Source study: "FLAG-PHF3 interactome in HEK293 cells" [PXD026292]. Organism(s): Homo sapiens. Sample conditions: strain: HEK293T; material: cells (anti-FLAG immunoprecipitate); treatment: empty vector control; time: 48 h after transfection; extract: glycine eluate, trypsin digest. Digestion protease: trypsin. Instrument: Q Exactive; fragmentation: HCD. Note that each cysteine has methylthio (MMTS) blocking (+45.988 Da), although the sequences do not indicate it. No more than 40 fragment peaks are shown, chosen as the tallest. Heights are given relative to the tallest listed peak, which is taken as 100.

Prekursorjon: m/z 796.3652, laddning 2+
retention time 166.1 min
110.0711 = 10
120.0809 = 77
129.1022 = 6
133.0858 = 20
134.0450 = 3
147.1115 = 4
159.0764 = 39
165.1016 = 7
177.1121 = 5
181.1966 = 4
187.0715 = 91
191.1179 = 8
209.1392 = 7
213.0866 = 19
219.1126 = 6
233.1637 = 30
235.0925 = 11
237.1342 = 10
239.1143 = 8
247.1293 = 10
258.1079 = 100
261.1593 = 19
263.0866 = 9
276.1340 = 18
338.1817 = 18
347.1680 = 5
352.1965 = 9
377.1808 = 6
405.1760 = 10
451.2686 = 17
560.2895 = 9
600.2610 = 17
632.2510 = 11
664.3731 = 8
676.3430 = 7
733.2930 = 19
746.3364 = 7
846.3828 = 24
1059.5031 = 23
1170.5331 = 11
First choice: DAAFQNVLTHVCLD [0.99]
Chemical formula: C68H106N18O22S2; Error: -0.8 ppm; Intensity explained: 79%; Backbone bonds with an ion: 9 of 13; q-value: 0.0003; Protein match: Outer mitochondrial transmembrane helix translocase (ATAD1, Q8NBU5); Position in protein: 348-361; Organism: Homo sapiens; Observed mass: 1590.716 Da
Peak annotations: imm(H) (110.0711) | imm(F) (120.0809) | y1 (134.0450) | a2 (159.0764) | b2 (187.0715) | int(AF-CO) (191.1179) | int(HV-CO) (209.1392) | int(AF) (219.1126) | int(CL-CO) (235.0925) | int(HV) (237.1342) | int(TH) (239.1143) | y2 (247.1293) | b3 (258.1079) | int(CL) (263.0866) | int(FQ) (276.1340) | int(THV) (338.1817) | int(AFQ) (347.1680) | int(LTH) (352.1965) | a4 (377.1808) | b4 (405.1760) | int(VLTH) (451.2686) | y5 (632.2510) | y6 (733.2930) | b7 (746.3364) | y7 (846.3828) | y9 (1059.5031) | y10-NH3 (1170.5331)